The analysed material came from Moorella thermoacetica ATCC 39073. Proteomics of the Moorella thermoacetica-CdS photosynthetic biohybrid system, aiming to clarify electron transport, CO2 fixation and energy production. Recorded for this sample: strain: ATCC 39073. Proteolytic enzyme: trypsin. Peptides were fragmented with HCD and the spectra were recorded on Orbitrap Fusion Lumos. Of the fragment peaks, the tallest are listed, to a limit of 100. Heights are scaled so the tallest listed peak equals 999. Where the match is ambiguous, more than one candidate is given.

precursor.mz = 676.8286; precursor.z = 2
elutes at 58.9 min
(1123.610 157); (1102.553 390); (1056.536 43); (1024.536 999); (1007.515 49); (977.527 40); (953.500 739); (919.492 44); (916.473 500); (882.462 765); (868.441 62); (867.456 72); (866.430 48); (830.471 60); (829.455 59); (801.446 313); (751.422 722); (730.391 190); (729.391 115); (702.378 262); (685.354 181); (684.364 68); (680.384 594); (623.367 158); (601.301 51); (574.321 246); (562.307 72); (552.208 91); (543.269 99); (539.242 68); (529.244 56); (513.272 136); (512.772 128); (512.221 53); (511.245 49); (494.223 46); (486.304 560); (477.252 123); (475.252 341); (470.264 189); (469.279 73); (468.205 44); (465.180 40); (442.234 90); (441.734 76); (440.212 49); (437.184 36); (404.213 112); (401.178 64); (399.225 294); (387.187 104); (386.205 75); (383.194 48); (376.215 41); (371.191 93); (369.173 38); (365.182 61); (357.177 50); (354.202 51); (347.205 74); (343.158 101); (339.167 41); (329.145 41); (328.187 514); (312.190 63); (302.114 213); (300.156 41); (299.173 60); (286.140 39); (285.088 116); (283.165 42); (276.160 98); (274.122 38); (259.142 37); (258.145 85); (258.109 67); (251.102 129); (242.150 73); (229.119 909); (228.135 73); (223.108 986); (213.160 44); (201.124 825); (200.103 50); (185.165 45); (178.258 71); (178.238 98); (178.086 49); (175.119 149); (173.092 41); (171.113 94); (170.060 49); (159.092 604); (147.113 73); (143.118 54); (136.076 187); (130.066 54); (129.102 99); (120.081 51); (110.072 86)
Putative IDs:
  SYWDVQVAQEK (firm)
Mods: none
Chemical formula: C61H89N15O20
Error: +1.3 ppm
Matched intensity: 31%
Protein match: Outer membrane protein-like protein (Moth_2342, Q2RG11)
Position in protein: 84-94
Species: Moorella thermoacetica
Assigned peaks:
y1	147.113
y3	404.213
y4	475.252
y5	574.321
y6	702.378
y7	801.446
y8	916.473
y9	1102.553
b2	251.102
b3	437.184
b4	552.208
y1-18	129.102
y2-18	258.145
y3-18	386.205
y3-17	387.187
y6-18	684.364
y6-17	685.354
y9-17^2	543.269
a2	223.108
QVA internal	299.173
AQE internal	329.145
DVQ internal	343.158
YWD internal	465.180
WDVQ internal	529.244
imm(Y)	136.076
imm(W)	159.092
Probably mixed in: DLVAAMAGHPLTR, charge 2, m/z 676.36; its peaks: y1 175.119, b2 229.119, b3 328.187, b4 399.225, b5 470.264, y4 486.304, b6 601.301, y5 623.367, y6 680.384, y7 751.422, y8 882.462, y9 953.500, y10 1024.536, y11 1123.610